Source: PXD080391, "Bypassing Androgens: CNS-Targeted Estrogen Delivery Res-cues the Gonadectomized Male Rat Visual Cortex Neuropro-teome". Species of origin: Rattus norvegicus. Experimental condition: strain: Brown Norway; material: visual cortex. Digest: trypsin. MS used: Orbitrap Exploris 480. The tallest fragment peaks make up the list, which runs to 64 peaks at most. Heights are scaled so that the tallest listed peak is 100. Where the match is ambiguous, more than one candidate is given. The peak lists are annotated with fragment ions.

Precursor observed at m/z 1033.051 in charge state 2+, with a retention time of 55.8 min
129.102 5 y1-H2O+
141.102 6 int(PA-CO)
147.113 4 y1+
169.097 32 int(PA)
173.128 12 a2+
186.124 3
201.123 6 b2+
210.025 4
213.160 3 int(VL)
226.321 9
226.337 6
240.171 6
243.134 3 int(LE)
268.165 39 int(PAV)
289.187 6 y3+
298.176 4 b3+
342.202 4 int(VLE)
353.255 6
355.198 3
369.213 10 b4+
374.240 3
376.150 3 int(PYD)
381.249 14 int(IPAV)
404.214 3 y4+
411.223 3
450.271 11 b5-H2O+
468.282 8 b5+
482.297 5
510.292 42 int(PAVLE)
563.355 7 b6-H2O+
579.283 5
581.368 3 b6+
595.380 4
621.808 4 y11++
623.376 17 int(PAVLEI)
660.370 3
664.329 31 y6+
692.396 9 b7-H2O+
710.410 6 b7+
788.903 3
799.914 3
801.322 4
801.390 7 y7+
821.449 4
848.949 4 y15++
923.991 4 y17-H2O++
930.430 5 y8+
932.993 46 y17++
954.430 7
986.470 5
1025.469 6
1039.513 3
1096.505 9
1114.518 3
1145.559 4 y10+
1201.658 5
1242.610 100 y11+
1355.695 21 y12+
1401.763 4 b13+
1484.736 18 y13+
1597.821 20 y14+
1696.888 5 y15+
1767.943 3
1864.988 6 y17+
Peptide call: SIPAVLEIPSKEHPYDAAK
How sure: 0.99
Modified residues: none
Formula: C94H149N23O29
Calculated mass: 2064.0892 Da
Explained intensity: 82%
Backbone bonds with an ion: 14 of 18
Measured neutral mass: 2064.087 Da